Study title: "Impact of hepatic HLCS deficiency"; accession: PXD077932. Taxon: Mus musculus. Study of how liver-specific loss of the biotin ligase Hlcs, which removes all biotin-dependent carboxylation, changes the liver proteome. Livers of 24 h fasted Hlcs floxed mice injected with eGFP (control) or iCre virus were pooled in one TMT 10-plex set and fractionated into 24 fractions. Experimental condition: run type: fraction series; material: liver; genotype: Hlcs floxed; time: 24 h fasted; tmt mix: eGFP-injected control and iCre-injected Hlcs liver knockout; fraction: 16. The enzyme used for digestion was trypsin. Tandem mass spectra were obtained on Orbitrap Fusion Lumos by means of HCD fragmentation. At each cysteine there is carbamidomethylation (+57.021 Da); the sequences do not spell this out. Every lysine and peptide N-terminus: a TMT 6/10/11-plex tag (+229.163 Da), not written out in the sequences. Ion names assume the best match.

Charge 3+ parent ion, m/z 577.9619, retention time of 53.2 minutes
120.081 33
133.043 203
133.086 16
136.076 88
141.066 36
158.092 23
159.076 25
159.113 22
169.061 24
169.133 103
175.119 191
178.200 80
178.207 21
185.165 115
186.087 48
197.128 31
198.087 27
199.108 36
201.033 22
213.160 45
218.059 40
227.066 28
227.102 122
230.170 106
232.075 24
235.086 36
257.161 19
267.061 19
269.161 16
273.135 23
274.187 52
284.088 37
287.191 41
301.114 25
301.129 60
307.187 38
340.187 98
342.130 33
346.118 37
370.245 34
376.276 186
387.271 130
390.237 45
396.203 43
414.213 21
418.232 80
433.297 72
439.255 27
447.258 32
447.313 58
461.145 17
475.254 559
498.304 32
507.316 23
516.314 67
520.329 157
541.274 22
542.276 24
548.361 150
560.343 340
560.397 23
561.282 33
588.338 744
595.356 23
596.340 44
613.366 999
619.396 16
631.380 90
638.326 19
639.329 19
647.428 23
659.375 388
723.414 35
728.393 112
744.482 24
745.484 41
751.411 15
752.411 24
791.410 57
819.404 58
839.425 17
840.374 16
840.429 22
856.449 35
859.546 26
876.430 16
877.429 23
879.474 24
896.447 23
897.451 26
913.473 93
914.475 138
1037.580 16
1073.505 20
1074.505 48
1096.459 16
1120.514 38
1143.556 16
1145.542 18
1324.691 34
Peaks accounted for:
y1 +R	175.119
y2 +V	274.187
y3 +L	387.271
y4 +E	516.314
y5 +P	613.366
y5++	307.187
y6 +D	728.393
y7 +Q	856.449
y8 +G	913.473
y9 +C	1073.505
b1 +G	287.191
b2 +M	418.232
b3 +G	475.254
b4 +L	588.338
b5 +A	659.375
b6 +C	819.404
b7 +G	876.430
y1-NH3	158.092
y2-NH3	257.161
y3-NH3	370.245
y4-H2O	498.304
y5-H2O	595.356
y5-NH3	596.340
y7-NH3	839.425
y8-NH3	896.447
a2	390.237
a3	447.258
a4	560.343
a5	631.380
a6	791.410
internal-LV-CO	185.165
internal-GQ	186.087
internal-PE-CO	199.108
internal-LV	213.160
internal-CG	218.059
internal-PE	227.102
internal-AC	232.075
internal-GQD	301.114
internal-PEL	340.187
internal-DPE	342.130
internal-CGQ	346.118
internal-PELV	439.255
internal-CGQD	461.145
Imm-C(cam)	133.043
intact tag	230.170
Ranking:
- GMGLACGQDPELVR (0.99)
Mods: only the fixed ones
Elemental formula: C69[13C]4H123N20[15N]O23S2
Calculated monoisotopic mass: 1730.8647 Da
Precursor error: -0.5 ppm
Explained intensity: 71%
Taxon: Mus musculus
Residues the ladder does not order: none